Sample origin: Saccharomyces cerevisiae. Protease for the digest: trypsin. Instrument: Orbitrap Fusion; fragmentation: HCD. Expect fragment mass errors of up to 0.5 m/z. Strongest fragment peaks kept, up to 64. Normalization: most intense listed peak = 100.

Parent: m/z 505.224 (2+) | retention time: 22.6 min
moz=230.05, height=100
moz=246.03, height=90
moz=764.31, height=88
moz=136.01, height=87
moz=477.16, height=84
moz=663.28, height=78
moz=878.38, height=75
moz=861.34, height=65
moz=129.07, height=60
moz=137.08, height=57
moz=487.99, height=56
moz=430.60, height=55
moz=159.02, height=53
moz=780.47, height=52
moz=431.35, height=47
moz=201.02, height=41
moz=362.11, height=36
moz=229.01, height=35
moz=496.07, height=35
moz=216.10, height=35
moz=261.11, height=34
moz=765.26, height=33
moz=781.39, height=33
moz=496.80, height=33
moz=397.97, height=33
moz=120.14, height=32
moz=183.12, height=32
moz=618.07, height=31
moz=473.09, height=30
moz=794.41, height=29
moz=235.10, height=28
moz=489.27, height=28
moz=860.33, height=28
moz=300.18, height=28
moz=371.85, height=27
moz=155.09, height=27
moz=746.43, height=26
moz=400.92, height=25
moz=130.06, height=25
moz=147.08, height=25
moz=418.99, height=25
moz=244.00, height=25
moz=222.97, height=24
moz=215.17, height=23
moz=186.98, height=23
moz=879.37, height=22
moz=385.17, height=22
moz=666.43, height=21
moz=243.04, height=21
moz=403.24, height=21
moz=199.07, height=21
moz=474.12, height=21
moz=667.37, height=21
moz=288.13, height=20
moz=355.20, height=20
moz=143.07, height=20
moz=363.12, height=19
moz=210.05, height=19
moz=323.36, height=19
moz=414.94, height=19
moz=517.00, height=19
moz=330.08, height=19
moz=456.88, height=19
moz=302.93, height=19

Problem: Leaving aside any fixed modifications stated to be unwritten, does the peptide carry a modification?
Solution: Modifications to report: none.

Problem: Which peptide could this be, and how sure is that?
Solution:
1. MNTWDTNK | 99%

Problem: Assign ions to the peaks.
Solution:
y1-H2O: 129.07
y1: 147.08
W immonium: 159.02
b2-NH3: 229.01
y2-H2O: 243.04
b2: 246.03
y2: 261.11
b3-NH3: 330.08
y3: 362.11
y4: 477.16
parent-H2O 2+: 496.07
y5: 663.28
y6: 764.31
y6 isotope: 765.26
y7-H2O: 860.33
y7: 878.38
y7 isotope: 879.37